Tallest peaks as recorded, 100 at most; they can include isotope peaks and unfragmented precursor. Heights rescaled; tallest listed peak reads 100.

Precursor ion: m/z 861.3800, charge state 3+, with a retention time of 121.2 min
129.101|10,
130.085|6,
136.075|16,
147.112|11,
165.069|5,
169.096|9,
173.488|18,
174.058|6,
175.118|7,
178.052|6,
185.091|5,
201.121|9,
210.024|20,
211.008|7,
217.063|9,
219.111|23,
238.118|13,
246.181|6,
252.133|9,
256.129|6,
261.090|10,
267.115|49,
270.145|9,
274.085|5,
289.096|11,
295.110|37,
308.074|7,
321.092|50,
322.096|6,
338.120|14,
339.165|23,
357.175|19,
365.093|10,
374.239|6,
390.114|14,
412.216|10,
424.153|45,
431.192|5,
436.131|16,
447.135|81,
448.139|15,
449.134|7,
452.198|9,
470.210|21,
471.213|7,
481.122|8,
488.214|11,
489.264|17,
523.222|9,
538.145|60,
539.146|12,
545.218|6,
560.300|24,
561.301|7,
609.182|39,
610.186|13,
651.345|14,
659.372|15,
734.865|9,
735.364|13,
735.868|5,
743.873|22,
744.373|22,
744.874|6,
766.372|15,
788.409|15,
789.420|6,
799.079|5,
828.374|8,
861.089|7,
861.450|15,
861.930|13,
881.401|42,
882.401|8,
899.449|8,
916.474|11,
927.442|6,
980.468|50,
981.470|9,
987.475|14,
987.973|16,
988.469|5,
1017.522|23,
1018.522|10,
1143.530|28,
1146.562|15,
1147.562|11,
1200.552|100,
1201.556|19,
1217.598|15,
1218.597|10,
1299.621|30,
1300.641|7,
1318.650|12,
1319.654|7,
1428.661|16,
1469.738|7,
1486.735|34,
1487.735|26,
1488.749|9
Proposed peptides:
- [+42.0106]-MM[+15.9949]C[+57.0215]GAPSATMPATAETQEVADQVK - probable
- [+42.0106]-M[+15.9949]MC[+57.0215]GAPSATMPATAETQEVADQVK - outside chance
PTMs: acetylation on the N-terminus, oxidation on M2 and carbamidomethylation on C3; Theoretical neutral mass: 2581.1168 Da; Explained intensity: 46%; Bonds covered: 18 of 23; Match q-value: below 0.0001; Protein: Cystatin-B (Cstb, Q62426); Location: 1-24; Taxon: Mus musculus; Measured neutral mass: 2581.118 Da; Order taken from the database: P6-M10, P11-A12
Peak assignments for the leading candidate: 538.15 b4, 321.09 b2, 609.18 b5, 1486.74 y14, 1487.74 y14 isotope, 560.30 y5, 1017.52 y9, 339.17 int QEV-H2O, 743.87 y14++, 744.37 y14++ isotope, 357.18 int QEV, 489.26 y4, 987.97 y19++ isotope, 436.13 int M[+15.9949]C[+57.0215]GA, 659.37 y6, 788.41 y7, 1217.60 y11, 1146.56 y10, 987.48 y19++, 610.19 b5 isotope, 735.36 y14-NH3++, 238.12 int APS-H2O, 539.15 b4 isotope, 1318.65 y12, 488.21 int PSATM, 289.10 int C[+57.0215]GA, 1147.56 y10 isotope, 916.47 y8, 147.11 y1, 1218.60 y11 isotope, 1018.52 y9 isotope, 129.10 y1-H2O, 365.09 int M[+15.9949]C[+57.0215]G, 1488.75 y14 2nd isotope, 252.13 int PAT-H2O, 734.87 y14-H2O++, 270.15 int PAT, 899.45 y8-NH3, 481.12 b3, 1300.64 y12-H2O, 1319.65 y12 isotope, 561.30 y5 isotope, 744.87 y14++ 2nd isotope, 246.18 y2, 174.06 b1, 256.13 int APS, 374.24 y3, 322.10 b2 isotope, 130.09 y1-NH3, 735.87 y14-NH3++ isotope, 988.47 y19++ 2nd isotope
Likely interfering peptide: YMEVGYVDDTEFVR/2 at m/z 861.89, with 175.12 y1, 295.11 b2, 424.15 b3, 523.22 b4, 651.35 y5, 766.37 y6, 881.40 y7, 980.47 y8, 1143.53 y9, 1200.55 y10, 1299.62 y11, 1428.66 y12

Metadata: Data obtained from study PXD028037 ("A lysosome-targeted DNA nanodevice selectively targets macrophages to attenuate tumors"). The sample was prepared from Mus musculus. Proteolysis was carried out with trypsin. Fragmentation by HCD; spectra measured on Orbitrap Fusion Lumos.